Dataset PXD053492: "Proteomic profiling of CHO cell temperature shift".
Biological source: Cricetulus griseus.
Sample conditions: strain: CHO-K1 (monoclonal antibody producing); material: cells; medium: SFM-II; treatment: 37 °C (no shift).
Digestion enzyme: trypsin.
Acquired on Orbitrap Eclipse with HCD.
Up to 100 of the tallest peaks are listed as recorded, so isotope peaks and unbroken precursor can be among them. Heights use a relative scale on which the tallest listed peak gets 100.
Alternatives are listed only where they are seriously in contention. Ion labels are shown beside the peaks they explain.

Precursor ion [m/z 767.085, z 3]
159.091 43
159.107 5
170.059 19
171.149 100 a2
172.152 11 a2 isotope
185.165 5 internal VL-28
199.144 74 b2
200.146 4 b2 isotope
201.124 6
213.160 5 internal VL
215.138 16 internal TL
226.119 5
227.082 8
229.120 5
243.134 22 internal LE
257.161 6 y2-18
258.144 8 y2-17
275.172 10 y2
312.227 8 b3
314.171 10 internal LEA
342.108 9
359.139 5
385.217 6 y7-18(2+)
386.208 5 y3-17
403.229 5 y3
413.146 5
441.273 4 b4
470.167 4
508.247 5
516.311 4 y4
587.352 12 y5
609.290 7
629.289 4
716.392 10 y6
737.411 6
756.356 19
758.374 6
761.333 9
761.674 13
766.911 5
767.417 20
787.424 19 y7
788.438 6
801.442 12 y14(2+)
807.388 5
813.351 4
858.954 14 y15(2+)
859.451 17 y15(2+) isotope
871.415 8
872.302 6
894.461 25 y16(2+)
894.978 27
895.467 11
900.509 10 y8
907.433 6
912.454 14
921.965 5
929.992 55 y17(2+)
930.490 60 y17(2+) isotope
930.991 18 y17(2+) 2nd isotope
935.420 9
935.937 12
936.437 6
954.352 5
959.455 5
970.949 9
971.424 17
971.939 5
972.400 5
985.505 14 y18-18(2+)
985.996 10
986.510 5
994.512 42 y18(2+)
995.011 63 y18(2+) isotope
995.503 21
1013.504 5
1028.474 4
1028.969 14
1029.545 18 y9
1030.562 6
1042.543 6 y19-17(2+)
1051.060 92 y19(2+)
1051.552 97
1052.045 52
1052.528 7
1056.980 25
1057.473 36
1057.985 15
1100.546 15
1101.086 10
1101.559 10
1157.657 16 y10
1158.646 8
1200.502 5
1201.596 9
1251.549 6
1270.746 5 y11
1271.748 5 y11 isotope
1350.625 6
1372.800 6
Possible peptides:
- VVLEAADETTLKELAEALQQK (confidence 0.99)
Mods: none
Molecular formula: C100H171N25O36
Calculated mass: 2298.2319 Da
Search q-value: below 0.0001